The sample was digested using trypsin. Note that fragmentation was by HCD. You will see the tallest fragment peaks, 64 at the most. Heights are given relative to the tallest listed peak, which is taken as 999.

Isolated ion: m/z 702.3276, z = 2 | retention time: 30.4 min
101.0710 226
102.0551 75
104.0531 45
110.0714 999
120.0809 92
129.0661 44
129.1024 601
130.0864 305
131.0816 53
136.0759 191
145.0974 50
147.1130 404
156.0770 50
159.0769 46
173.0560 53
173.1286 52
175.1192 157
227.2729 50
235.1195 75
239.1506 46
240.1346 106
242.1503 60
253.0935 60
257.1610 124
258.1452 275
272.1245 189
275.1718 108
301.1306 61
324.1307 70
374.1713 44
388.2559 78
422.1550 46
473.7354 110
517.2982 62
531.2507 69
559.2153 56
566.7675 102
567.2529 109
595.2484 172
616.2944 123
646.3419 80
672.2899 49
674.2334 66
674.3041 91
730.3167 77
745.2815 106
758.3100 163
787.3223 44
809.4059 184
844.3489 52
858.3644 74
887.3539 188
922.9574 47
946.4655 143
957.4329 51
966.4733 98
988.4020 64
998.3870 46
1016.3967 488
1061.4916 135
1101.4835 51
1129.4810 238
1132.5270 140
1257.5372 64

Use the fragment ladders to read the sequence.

The precursor at m/z 702.3276, charge 2+, has a neutral mass of 1402.641 Da.

The y ladder begins at 19.018 (water plus a proton) and is read from the C-terminus:
y1 147.1130: +128.0952 = K
y2 275.1718: +128.0588 = Q
y3 388.2559: +113.0841 = L/I
y4 517.2982: +129.0423 = E
y5 646.3419: +129.0437 = E
y6 809.4059: +163.0640 = Y
y7 946.4655: +137.0596 = H
y8 1061.4916: +115.0261 = D
y9 1132.5270: +71.0354 = A
What remains between the final y ion and the whole peptide (MH+)? 271.12 = possibly D + R (order not shown)

b ladder (N-terminus first), start = proton (1.007):
b2 173.0560: +172.0487 = possibly D + G (order not shown)
b3 272.1245: +99.0685 = V
b(n) 595.2484: +323.1239 = possibly H + W (order not shown)
b(n) 758.3100: +163.0616 = Y
b(n) 887.3539: +129.0439 = E
b(n) 1016.3967: +129.0428 = E
b(n) 1129.4810: +113.0843 = L/I
b(n) 1257.5372: +128.0562 = Q
From the last b ion to the whole peptide (MH+, less water): 128.10 = K

That gives <172.0487>VADHYEELQK; these steps do not settle the rest. Leu and Ile weigh the same, so both are written L.

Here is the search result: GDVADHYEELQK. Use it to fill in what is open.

Gap 172.0487 -> GD (172.048)
Whole peptide: calculated 1402.636 Da, measured 1402.641.

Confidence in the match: almost certain, 99%
Assignments:
110.0714  imm. H
129.1024  y1-H2O
1016.3967  b9
147.1130  y1
130.0864  y1-NH3
258.1452  y2-NH3
1129.4810  b10
101.0710  imm. Q
136.0759  imm. Y
272.1245  b3
887.3539  b8
809.4059  y6
595.2484  b6
758.3100  b7
946.4655  y7
1132.5270  y9
1061.4916  y8
257.1610  y2-H2O
473.7354  y7^2+
567.2529  a6
275.1718  y2
566.7675  y9^2+
646.3419  y5
388.2559  y3
730.3167  a7
102.0551  imm. E
324.1307  int(ADH)
531.2507  y8^2+
988.4020  a9
1257.5372  b11
517.2982  y4
301.1306  int(HY)
242.1503  int(LQ)
253.0935  int(DH)
559.2153  int(HYEE)
173.0560  b2
1101.4835  a10
422.1550  int(YEE)
998.3870  b9-H2O